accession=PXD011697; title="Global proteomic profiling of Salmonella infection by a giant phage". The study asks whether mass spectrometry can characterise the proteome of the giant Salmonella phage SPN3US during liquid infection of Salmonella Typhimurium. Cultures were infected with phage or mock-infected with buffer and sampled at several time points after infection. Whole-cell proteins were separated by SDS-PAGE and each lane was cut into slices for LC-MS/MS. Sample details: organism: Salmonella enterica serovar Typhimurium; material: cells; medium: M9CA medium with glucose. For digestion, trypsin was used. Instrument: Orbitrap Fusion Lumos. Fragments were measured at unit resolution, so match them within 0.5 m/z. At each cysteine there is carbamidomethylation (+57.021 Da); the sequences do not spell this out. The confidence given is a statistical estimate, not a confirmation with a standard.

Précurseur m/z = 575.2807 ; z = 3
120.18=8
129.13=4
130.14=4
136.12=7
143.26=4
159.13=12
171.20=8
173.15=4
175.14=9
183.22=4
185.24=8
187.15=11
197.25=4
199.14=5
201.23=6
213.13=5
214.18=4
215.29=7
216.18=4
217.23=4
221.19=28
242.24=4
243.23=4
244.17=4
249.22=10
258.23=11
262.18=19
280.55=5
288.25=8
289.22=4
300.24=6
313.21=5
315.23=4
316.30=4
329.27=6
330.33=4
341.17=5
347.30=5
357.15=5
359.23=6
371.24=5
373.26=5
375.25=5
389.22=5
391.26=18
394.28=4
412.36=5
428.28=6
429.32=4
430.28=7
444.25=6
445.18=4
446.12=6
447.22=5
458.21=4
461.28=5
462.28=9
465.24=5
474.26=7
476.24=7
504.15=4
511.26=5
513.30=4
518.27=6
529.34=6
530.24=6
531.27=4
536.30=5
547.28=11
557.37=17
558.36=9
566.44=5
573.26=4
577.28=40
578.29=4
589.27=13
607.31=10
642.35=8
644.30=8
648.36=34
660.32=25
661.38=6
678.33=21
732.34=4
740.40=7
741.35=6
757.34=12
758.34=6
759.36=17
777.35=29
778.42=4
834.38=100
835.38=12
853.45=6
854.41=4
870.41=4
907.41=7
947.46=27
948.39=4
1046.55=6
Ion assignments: F immonium (120.18); W immonium (159.13); y1 (175.14); a2 (221.19); y2-H2O (244.17); b2 (249.22); y2 (262.18); y3 (391.26); b5-H2O (518.27); b5 (536.30); y4 (577.28); y4 13C (578.29); b6-H2O (589.27); b6 (607.31); y5 (648.36); b7-H2O (660.32); b7-H2O 13C (661.38); b7 (678.33); y6-H2O or b8-H2O (759.36); y6 or b8 (777.35); y7 (834.38); y7 13C (835.38); y8 or b10 (947.46); y9 (1046.55)
ID: TFTDAAAVIGEAWESR, very strong, 99%
Modified residues: none; Molecular formula: C76H114N20O26; Mass error: -0.6 ppm; Bond coverage: 10 of 15; Precursor neutral mass: 1722.820 Da; Order not shown by the fragments: T1-F2, T3-A5, V8-I9, G10-E11